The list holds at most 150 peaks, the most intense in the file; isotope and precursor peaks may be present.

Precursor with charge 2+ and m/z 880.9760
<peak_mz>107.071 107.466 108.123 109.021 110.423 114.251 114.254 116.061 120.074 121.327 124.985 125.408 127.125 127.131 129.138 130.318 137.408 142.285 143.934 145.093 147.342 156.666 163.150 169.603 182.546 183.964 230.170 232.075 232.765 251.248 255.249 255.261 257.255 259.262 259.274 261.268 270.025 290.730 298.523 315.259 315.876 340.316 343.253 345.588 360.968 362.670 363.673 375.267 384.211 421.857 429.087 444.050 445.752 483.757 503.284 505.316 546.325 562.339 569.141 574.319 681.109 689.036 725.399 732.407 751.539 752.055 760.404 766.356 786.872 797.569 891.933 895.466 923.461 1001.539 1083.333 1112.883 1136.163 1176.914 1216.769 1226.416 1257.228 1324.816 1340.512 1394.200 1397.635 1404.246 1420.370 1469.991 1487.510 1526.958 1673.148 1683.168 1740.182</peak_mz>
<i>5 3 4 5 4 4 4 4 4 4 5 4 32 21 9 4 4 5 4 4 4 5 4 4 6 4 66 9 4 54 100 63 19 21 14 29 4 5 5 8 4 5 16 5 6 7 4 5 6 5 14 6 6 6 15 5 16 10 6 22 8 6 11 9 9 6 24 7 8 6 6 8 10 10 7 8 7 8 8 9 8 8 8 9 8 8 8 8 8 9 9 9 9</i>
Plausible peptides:
1. (+229.16)-LC(+57.02)AWYLYGEK(+229.16) [confident]
Monoisotopic mass: 1759.9373 Da; Error: +0.1 ppm; Intensity explained: 29%; Cleavages seen: 8 of 9; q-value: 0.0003
Ions assigned: 505.316 y2 | 562.339 y3 | 725.399 y4 | 1001.539 y6 | 343.253 b1 | 503.284 b2 | 574.319 b3 | 760.404 b4 | 923.461 b5 | 315.259 a1 | 546.325 a3 | 732.407 a4 | 895.466 a5 | 230.170 whole tag | 127.125 tag reporter | 127.131 tag reporter | 129.138 tag reporter

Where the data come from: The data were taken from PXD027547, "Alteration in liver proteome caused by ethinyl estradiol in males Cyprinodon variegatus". Material from Cyprinodon variegatus was analysed. The proteins underwent trypsin digestion. Instrument for these spectra: LTQ Orbitrap Elite.